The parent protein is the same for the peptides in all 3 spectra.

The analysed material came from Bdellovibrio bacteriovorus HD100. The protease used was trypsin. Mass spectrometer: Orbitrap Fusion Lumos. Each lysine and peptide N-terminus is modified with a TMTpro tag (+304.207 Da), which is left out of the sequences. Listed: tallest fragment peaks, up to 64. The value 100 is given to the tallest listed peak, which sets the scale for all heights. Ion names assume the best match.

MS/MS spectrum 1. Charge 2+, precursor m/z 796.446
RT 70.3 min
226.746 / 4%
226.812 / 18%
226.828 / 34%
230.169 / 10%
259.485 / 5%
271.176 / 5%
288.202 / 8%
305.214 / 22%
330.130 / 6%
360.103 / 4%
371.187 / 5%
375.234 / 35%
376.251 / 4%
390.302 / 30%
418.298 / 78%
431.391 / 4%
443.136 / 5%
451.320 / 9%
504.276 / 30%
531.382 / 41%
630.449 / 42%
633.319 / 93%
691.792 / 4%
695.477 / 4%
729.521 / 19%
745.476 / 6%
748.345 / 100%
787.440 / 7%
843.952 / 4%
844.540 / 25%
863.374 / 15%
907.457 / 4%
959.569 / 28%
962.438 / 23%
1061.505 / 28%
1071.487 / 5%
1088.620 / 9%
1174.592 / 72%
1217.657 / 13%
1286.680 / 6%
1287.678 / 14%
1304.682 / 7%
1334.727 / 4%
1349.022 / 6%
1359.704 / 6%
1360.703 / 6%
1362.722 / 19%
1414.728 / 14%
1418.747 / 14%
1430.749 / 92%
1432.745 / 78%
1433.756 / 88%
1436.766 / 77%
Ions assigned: y2-NH3 at 271.18; y2 at 288.20; whole tag at 305.21; internal VDD at 330.13; internal DDE at 360.10; y3 at 375.23; a1 at 390.30; b1 at 418.30; y4 at 504.28; b2 at 531.38; b3 at 630.45; y5 at 633.32; b4 at 729.52; y6 at 748.35; precursor-H2O^2 at 787.44; b5 at 844.54; y7 at 863.37; b6 at 959.57; y8 at 962.44; y9 at 1061.51; b7 at 1088.62; y10 at 1174.59; b8 at 1217.66; b9-H2O at 1286.68; b9 at 1304.68
Rank 1: ILVVDDEESIR
Reliability: 0.99

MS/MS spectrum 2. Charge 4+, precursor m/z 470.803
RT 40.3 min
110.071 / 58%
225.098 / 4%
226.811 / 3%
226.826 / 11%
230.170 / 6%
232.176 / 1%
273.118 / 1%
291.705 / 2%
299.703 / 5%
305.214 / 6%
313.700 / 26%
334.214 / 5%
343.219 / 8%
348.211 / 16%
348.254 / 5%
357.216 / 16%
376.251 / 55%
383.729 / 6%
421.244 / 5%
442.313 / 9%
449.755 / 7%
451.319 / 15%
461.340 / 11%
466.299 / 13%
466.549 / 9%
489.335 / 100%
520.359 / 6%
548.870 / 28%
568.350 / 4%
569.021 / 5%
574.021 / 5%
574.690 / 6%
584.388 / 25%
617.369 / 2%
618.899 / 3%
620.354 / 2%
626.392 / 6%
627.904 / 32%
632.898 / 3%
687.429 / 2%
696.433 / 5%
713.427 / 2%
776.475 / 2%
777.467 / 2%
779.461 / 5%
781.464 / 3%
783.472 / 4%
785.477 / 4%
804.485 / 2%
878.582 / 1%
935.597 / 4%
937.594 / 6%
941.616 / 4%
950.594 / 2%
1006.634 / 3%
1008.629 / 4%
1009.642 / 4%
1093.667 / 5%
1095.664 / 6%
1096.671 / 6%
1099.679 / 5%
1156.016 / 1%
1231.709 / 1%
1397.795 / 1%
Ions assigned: imm. H at 110.07; internal HS at 225.10; internal SAGG at 273.12; whole tag at 305.21; b3^2 at 313.70; b4-H2O^2 at 348.21; a1 at 348.25; b4^2 at 357.22; b1 at 376.25; b5-H2O^2 at 383.73; b6^2 at 421.24; y2^2 at 442.31; b7^2 at 449.76; y1 at 451.32; a2 at 461.34; precursor-H2O^4 at 466.30; precursor-NH3^4 at 466.55; b2 at 489.34; y4^2 at 520.36; y5^2 at 548.87; y6^2 at 584.39; y7-H2O^2 at 618.90; b3 at 626.39; y7^2 at 627.90; y8-H2O^2 at 687.43; y8^2 at 696.43; b4 at 713.43
Rank 1: AIHSAGGVKK
Reliability: 0.99

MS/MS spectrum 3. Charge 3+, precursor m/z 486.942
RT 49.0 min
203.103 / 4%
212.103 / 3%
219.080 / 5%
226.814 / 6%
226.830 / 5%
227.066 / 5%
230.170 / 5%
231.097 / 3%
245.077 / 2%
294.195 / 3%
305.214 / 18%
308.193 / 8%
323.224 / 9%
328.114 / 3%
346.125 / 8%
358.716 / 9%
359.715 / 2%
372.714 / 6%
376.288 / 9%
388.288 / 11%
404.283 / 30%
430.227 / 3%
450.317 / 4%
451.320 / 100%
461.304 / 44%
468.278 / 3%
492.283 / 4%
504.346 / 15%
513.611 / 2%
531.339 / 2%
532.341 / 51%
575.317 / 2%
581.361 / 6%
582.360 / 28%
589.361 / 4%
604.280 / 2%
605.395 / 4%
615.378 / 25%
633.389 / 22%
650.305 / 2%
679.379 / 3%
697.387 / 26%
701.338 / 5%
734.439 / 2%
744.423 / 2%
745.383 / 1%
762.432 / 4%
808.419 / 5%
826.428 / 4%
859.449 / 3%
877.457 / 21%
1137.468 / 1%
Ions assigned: internal TE-CO at 203.10; internal ED-H2O at 227.07; internal TE at 231.10; internal ED at 245.08; whole tag at 305.21; internal TED-H2O at 328.11; internal TED at 346.13; a1 at 376.29; b1 at 404.28; y1 at 451.32; b2 at 461.30; a3 at 504.35; b3 at 532.34; y2 at 582.36; a4 at 605.40; b4-H2O at 615.38; b4 at 633.39; y3-H2O at 679.38; y3 at 697.39; a5 at 734.44; b5-H2O at 744.42; b5 at 762.43; y4-H2O at 808.42; y4 at 826.43; b6-H2O at 859.45; b6 at 877.46
Rank 1: VGATEDMK
Reliability: 0.99

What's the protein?
Regulator protein pilR (pilR, Q6MMW0).

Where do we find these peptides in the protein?
ILVVDDEESIR (5-15), VGATEDMK (267-274), AIHSAGGVKK (426-435).

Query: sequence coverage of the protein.
Covered residues: 29/468 (6%).